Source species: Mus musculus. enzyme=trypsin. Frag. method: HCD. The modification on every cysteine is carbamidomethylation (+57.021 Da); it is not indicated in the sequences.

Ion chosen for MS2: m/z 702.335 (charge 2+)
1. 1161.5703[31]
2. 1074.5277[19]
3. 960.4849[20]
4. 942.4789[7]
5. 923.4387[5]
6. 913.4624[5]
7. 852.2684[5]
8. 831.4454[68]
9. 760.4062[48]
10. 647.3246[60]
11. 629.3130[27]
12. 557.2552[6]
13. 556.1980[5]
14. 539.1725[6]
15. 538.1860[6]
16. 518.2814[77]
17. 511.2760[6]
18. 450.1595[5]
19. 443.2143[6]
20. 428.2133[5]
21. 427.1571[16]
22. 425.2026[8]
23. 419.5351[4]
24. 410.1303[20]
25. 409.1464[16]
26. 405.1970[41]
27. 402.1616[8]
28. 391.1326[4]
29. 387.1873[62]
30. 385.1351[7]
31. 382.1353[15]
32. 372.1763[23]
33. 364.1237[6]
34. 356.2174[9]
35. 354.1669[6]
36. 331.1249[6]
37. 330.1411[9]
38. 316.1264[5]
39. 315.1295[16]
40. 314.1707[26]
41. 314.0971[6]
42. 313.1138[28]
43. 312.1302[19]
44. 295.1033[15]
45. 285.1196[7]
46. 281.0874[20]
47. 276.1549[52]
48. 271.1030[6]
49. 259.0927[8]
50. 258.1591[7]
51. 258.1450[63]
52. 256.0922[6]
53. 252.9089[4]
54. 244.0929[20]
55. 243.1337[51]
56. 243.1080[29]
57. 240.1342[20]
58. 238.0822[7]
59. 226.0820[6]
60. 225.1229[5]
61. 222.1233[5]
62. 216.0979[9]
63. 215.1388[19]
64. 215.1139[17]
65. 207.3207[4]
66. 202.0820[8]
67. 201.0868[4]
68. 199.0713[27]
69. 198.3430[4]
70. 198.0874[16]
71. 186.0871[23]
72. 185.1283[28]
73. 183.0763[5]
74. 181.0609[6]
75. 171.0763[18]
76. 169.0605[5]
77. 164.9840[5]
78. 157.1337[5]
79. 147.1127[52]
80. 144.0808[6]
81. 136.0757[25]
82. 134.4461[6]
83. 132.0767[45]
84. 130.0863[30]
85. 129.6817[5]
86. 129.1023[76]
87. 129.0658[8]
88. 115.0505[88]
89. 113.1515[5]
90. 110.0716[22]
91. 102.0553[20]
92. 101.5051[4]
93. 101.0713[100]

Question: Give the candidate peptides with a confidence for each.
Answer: GGQSNEALELEEK (confidence 99%)

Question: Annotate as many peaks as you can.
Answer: {"101.0713": "Imm-Q", "102.0553": "Imm-E", "115.0505": "b(2)", "129.1023": "y(1)-H2O", "130.0863": "y(1)-NH3", "147.1127": "y(1)", "157.1337": "int AL-CO", "183.0763": "int EA-H2O", "185.1283": "int AL", "186.0871": "int GQ", "198.0874": "int QS-H2O", "201.0868": "int EA", "202.0820": "int SN", "215.1139": "a(3)", "215.1388": "int LE-CO", "216.0979": "int QS", "225.1229": "int LE-H2O", "226.0820": "b(3)-NH3", "243.1080": "b(3)", "243.1337": "int LE", "244.0929": "int NE", "258.1450": "y(2)-H2O", "259.0927": "int EE", "276.1549": "y(2)", "312.1302": "b(4)-H2O", "313.1138": "b(4)-NH3", "314.1707": "int EAL", "315.1295": "int NEA", "330.1411": "b(4)", "331.1249": "int SNE", "354.1669": "int ELE-H2O", "356.2174": "int LEL", "372.1763": "int ELE", "387.1873": "y(3)-H2O", "402.1616": "int SNEA", "405.1970": "y(3)", "427.1571": "b(5)-NH3", "428.2133": "int NEAL", "443.2143": "int EALE", "518.2814": "y(4)", "556.1980": "b(6)-NH3", "629.3130": "y(5)-H2O", "647.3246": "y(5)", "760.4062": "y(6)", "831.4454": "y(7)", "942.4789": "y(8)-H2O", "960.4849": "y(8)", "1074.5277": "y(9)", "1161.5703": "y(10)"}

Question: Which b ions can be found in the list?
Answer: b2, b3 and b4.

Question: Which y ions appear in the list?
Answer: y1, y2, y3, y4, y5, y6, y7, y8, y9 and y10.